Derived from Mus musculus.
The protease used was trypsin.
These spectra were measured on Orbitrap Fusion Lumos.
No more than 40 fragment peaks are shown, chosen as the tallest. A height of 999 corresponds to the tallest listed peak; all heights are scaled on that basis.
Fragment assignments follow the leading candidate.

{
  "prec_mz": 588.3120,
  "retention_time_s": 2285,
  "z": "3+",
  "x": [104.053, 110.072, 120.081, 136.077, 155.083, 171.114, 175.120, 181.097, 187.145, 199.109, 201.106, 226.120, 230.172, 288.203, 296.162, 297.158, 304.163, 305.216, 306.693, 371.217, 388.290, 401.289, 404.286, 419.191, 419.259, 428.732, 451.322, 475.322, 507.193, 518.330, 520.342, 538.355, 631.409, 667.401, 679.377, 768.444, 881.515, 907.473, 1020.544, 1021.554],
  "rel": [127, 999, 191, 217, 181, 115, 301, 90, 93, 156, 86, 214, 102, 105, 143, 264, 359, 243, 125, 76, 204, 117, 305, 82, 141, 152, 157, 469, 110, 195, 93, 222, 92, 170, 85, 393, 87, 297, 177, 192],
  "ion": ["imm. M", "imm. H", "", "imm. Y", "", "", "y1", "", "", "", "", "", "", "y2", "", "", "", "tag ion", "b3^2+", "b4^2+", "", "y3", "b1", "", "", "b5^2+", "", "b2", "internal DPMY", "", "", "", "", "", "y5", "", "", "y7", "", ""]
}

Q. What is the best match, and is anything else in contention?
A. (tmtpro)-VAHEDPMYDIIR
Match confidence: 99%

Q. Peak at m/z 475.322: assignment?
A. The signal at m/z 475.322 is annotated b2: the first 2 residues (VA), charge 1+.